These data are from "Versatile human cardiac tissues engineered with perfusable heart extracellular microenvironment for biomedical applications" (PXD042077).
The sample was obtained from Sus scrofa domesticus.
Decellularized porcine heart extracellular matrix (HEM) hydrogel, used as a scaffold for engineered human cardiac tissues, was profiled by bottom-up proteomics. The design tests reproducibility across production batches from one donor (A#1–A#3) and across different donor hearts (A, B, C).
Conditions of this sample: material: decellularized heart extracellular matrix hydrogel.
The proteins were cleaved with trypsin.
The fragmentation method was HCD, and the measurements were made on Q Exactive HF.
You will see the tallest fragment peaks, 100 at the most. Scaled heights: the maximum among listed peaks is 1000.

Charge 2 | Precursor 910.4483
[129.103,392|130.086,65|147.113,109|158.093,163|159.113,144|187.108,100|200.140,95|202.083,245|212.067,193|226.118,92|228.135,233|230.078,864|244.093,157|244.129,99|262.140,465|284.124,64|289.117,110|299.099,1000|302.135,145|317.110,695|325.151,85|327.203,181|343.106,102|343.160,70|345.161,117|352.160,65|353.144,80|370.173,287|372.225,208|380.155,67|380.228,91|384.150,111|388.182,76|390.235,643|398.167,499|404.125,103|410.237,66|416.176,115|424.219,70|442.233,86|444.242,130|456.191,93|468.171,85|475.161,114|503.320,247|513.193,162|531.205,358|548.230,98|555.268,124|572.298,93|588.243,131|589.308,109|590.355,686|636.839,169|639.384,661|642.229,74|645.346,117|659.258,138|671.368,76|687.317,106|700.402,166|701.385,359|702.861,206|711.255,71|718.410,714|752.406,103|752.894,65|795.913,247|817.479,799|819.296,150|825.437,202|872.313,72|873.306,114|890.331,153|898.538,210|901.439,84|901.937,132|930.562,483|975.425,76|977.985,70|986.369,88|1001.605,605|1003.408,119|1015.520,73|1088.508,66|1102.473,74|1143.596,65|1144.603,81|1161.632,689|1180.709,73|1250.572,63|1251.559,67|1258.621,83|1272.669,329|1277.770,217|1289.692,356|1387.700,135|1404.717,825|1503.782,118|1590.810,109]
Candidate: (+57.02)-GDSVDQC(+57.02)ALVQSIKDK 0.65; else GD(+57.02)SVDQC(+57.02)ALVQSIKDK 0.05
Positional isomers that this scan does not fully resolve.
Neutral mass: 1818.882 Da
Annotated peaks, assuming the first: 299.099 b3-H2O | 230.078 b2 | 1404.717 y12 | 817.479 y7 | 718.410 y6 | 317.110 b3 | 1161.632 y10 | 590.355 y5 | 390.235 y3 | 1001.605 y9 | 398.167 b4-H2O | 930.562 y8 | 262.140 y2 | 129.103 y1-H2O | 701.385 y6-NH3 | 531.205 b5 | 1289.692 y11 | 1272.669 y11-NH3 | 503.320 y4 | 795.913 y14 2+ | 202.083 a2 | 228.135 int(VQ) | 372.225 y3-H2O | 702.861 y12 2+ | 212.067 b2-H2O | 636.839 y11-NH3 2+ | 700.402 y6-H2O | 513.193 b5-H2O | 244.093 int(DQ) | 890.331 b8 | 819.296 b7 | 302.135 int(DSV) | 159.113 int(SV-CO) | 659.258 b6 | 1387.700 y12-NH3 | 901.937 prec-NH3 2+ | 1003.408 b9 | 1503.782 y13 | 345.161 int(C(+57.02)AL) | 645.346 y11 2+ | 416.176 b4 | 873.306 b8-NH3 | 475.161 int(DQC(+57.02)A) | 289.117 a3 | 147.113 y1 | 1590.810 y14 | 404.125 int(DQC(+57.02)) | 187.108 int(SV) | 244.129 y2-H2O | 200.140 int(VQ-CO) | 901.439 prec-H2O 2+ | 1144.603 y10-NH3 | 388.182 a4 | 975.425 a9 | 872.313 b8-H2O | 343.160 int(VDQ) | 130.086 y1-NH3 | 284.124 int(DSV-H2O)